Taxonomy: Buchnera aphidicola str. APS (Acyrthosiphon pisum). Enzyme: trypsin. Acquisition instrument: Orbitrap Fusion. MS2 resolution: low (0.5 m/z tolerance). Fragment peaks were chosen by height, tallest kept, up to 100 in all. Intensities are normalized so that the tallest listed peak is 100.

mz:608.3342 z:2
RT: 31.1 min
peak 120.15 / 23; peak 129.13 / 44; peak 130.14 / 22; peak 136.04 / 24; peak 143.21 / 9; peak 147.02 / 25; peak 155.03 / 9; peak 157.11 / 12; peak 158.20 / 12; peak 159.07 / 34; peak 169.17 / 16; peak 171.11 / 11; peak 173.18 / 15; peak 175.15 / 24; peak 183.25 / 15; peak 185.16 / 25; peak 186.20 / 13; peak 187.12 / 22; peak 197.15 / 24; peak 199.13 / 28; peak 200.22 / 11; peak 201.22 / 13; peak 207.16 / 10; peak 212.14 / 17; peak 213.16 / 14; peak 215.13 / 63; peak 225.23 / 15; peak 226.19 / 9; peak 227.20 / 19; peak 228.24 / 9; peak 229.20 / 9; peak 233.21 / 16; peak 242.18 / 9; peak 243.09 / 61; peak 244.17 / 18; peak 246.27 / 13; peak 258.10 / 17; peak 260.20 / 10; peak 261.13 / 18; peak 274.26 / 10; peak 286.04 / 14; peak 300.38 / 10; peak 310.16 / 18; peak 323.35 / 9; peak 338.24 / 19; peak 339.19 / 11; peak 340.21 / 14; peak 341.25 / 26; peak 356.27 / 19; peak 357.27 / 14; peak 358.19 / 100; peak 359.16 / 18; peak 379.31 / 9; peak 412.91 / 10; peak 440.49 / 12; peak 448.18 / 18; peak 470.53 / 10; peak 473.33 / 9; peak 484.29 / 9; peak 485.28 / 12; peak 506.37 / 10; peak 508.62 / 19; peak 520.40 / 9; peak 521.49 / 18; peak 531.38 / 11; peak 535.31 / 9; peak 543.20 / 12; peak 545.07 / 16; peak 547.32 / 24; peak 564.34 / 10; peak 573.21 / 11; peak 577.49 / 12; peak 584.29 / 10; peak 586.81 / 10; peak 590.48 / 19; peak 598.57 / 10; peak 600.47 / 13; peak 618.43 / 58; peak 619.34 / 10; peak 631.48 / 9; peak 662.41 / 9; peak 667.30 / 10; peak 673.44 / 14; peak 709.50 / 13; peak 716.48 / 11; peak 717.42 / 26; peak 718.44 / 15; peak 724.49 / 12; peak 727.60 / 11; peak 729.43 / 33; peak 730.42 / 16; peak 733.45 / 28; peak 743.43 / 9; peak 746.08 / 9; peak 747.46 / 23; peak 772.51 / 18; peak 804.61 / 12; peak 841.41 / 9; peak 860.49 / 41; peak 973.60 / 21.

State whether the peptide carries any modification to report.
None.

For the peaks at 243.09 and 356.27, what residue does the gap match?
Spacing 113.18 -> leucine or isoleucine (L/I), residue mass 113.08.

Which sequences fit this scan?
ELIIEPYPNK
Confidence in the match: 0.99
Next best: n/a

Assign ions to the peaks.
y1 (147.02) | y2 (261.13) | y3 (358.19) | y4 (521.49) | y5 (618.43) | y6 (747.46) | y7 (860.49) | y8 (973.60) | b2 (243.09) | b3 (356.27) | y1-H2O (129.13) | y3-H2O (340.21) | b2-H2O (225.23) | b3-H2O (338.24) | a2 (215.13) | Imm-Y (136.04) | y3+i (359.16) | y5+i (619.34)

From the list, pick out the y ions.
y1, y2, y3, y4, y5, y6, y7 and y8.

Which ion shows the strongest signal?
The peak at m/z 358.19 is y3: the last 3 residues (PNK), charge 1+.

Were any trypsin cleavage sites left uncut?
Zero.